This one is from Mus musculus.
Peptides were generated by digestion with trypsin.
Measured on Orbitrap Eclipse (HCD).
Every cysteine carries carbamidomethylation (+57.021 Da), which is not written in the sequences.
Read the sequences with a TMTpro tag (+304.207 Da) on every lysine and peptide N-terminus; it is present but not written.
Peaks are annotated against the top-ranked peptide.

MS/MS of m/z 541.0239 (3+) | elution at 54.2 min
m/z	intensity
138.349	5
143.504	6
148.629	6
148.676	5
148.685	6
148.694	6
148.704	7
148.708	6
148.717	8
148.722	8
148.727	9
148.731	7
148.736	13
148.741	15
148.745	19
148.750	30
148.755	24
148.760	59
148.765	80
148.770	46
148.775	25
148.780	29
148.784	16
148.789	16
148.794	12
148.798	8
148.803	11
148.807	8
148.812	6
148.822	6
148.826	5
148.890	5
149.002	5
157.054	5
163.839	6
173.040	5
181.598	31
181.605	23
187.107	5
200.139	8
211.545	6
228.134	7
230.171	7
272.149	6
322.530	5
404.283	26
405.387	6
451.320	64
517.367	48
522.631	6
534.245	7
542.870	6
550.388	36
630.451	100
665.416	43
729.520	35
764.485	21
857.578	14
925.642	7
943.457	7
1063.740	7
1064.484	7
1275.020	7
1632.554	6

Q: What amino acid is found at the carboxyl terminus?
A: K (lysine).

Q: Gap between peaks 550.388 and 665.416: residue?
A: Subtraction gives 115.028, which matches the residue mass of aspartate (D) (115.027).

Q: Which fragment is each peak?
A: 451.320 [y1 +K], 550.388 [y2 +V], 665.416 [y3 +D], 764.485 [y4 +V], 404.283 [b1 +V], 517.367 [b2 +L], 630.451 [b3 +L], 729.520 [b4 +V], 857.578 [b5 +Q]

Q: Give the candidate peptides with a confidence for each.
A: VLLVQVDVK, probability 99%